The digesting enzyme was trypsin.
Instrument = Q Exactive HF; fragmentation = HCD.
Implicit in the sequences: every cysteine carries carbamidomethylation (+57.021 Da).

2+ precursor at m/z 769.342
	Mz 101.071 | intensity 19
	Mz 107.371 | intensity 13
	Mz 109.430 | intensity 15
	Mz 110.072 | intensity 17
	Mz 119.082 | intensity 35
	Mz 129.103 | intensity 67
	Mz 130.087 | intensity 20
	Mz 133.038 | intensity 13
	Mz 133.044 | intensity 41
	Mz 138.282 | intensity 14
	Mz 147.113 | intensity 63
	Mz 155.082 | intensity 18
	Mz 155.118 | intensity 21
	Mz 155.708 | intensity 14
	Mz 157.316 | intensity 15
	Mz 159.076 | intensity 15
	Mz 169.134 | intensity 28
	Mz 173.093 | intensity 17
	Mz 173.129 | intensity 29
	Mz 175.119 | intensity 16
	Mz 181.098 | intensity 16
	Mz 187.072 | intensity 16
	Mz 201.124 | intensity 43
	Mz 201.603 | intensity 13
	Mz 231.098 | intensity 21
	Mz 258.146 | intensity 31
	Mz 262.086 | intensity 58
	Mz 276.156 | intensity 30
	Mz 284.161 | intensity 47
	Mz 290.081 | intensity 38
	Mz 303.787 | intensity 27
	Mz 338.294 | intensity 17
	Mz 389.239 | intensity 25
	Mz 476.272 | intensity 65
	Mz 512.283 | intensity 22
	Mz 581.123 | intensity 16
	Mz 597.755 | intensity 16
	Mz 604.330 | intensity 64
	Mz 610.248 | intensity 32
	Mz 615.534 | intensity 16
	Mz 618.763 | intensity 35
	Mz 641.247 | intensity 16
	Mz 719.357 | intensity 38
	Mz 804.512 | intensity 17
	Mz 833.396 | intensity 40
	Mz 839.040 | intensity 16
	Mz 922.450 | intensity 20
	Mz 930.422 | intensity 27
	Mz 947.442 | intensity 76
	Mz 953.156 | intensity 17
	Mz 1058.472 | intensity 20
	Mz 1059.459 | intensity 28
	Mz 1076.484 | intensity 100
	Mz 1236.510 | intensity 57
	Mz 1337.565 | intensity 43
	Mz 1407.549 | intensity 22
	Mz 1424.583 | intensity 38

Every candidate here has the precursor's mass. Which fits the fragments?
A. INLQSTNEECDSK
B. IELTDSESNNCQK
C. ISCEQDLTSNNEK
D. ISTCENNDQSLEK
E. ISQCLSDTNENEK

Option D.

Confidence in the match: firm
Annotation: 1076.48 (y9), 947.44 (y8), 129.10 (y1-H2O), 476.27 (y4), 604.33 (y5), 147.11 (y1), 262.09 (internal TC), 1236.51 (y10), 284.16 (b3-H2O), 1337.57 (y11), 201.12 (b2), 133.04 (imm C(cam)), 833.40 (y7), 290.08 (internal CE), 1424.58 (y12), 719.36 (y6), 618.76 (y10^2), 610.25 (y10-NH3^2), 258.15 (y2-H2O), 276.16 (y2), 173.13 (a2), 1059.46 (y9-NH3), 930.42 (y8-NH3), 389.24 (y3), 130.09 (y1-NH3), 1058.47 (y9-H2O), 101.07 (imm Q)